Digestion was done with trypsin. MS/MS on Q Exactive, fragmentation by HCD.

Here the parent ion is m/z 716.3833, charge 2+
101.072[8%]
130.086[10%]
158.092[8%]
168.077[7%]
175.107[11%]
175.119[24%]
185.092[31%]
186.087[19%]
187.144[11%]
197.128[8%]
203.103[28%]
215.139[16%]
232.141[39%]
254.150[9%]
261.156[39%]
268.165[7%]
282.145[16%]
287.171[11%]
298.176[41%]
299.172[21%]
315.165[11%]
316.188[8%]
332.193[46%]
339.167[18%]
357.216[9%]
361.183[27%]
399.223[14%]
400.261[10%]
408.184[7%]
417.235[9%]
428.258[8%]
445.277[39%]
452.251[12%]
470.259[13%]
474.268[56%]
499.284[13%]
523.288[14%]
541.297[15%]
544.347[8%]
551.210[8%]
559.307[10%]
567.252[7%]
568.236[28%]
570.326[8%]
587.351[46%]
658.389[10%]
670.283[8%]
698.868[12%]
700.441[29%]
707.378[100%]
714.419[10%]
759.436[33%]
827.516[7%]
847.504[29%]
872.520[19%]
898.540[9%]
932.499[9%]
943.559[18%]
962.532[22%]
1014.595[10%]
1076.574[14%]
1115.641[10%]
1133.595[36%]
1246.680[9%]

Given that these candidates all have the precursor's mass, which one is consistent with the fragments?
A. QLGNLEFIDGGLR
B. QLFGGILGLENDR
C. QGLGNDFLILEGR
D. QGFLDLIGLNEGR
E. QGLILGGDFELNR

C, namely QGLGNDFLILEGR.

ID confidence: 99%
Peak assignments: {"707.38": "precursor-H2O++", "474.27": "y4", "587.35": "y5", "232.14": "y2", "1133.60": "y10", "700.44": "y6", "847.50": "y7", "568.24": "b6-NH3", "361.18": "y3", "175.12": "y1", "962.53": "y8", "299.17": "b3", "186.09": "b2", "339.17": "b4-NH3", "282.15": "b3-NH3", "1076.57": "y9", "1246.68": "y11", "101.07": "a1", "158.09": "a2", "570.33": "y5-NH3", "168.08": "b2-H2O", "567.25": "b6-H2O"}